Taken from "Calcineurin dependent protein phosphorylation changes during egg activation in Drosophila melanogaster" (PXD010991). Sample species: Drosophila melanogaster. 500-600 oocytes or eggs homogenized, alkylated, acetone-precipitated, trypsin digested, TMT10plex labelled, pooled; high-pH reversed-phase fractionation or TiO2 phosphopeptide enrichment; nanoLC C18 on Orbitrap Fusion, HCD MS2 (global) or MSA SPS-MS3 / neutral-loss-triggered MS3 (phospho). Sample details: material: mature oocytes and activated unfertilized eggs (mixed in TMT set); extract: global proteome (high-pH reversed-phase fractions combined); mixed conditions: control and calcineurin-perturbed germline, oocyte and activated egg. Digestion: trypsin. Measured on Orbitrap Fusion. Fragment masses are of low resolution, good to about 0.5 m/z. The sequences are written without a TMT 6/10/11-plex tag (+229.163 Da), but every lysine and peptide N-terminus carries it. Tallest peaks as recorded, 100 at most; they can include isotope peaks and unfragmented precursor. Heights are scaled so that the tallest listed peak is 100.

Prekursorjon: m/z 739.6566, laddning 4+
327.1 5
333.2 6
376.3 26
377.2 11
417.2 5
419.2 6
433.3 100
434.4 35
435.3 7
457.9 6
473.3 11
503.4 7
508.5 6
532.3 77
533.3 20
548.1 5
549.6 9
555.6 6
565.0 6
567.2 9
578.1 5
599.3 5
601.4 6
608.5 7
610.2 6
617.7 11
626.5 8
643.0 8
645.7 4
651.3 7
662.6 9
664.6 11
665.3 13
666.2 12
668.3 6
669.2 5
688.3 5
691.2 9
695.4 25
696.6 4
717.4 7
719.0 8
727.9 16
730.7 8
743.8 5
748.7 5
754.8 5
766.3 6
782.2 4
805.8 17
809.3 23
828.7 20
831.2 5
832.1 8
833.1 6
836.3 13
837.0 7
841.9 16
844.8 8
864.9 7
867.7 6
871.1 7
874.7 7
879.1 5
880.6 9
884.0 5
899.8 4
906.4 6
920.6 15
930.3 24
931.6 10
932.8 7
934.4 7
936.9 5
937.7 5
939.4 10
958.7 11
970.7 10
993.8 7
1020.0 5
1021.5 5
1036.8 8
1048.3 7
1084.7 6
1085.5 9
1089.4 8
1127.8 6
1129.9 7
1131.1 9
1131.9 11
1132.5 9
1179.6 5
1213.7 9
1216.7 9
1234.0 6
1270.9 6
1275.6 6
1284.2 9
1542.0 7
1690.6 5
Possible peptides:
  LNFIDVGTGSLGQGVAVGAGM(+15.99)AYVGK: 99%
Modified residues: oxidation on M21 | Molecular formula: C126[13C]8H217N31[15N]2O39S | Monoisotopic mass: 2954.5941 Da | Backbone bonds with an ion: 8 of 25 | Source protein: transketolase (Tkt, Q9VHN7) | Protein positions: 114-139 | Organism: Drosophila melanogaster
Labelled peaks: y2 at 433.3, y3 at 532.3, y2 13C at 434.4, y1 at 376.3, y4 at 695.4, y3 13C at 533.3, y15^2 at 805.8, b17-H2O^2 at 920.6, b6 at 931.6, y7 or b7-H2O at 970.7, b10-NH3 at 1216.7, b22^2 at 1131.1, b15^2 at 844.8, b4 at 717.4, y10-H2O at 1179.6, y4 13C at 696.6